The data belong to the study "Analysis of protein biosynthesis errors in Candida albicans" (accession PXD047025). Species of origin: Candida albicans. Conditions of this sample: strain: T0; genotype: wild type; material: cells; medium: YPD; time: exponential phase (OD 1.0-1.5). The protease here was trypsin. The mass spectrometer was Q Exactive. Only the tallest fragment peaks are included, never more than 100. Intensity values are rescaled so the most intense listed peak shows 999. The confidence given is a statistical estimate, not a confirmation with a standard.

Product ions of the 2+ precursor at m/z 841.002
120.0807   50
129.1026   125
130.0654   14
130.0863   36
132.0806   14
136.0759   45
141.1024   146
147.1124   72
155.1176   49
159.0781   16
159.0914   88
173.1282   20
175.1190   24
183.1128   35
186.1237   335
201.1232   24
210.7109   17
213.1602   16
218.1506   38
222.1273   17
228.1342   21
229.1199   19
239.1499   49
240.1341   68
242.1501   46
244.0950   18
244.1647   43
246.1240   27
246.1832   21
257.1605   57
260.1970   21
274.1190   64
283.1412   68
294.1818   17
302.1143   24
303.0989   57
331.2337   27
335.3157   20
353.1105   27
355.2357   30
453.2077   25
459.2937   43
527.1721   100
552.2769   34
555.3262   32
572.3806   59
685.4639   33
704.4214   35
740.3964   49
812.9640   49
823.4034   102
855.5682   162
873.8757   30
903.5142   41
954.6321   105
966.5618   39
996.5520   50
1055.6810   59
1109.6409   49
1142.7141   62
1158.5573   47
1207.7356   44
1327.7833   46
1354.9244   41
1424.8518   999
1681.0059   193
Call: (cam)-KAPGQSTVGLLIQLAK
Match confidence: 0.70
Close rivals: K(cam)APGQSTVGLLIQLAK, probability 0.15
From protein: Mitochondrial thiamine pyrophosphate carrier 1 (MIR1, Q5AP79)
Location: 248-263
Taxon: Candida albicans
Neutral mass: 1679.989 Da
Fragment ions (best match): 129.1026 = y1-H2O, 130.0863 = y1-NH3, 147.1124 = y1, 186.1237 = b1, 201.1232 = y2-NH3, 218.1506 = y2, 239.1499 = b2-H2O, 240.1341 = b2-NH3, 242.1501 = internal IQ, 257.1605 = b2, 283.1412 = internal PGQ, 331.2337 = y3, 355.2357 = internal LIQ, 459.2937 = y4, 555.3262 = b11++, 572.3806 = y5, 685.4639 = y6, 704.4214 = y14-NH3++, 855.5682 = y8, 954.6321 = y9, 996.5520 = b10, 1055.6810 = y10, 1109.6409 = b11, 1142.7141 = y11, 1327.7833 = y13, 1424.8518 = y14, 1681.0059 = p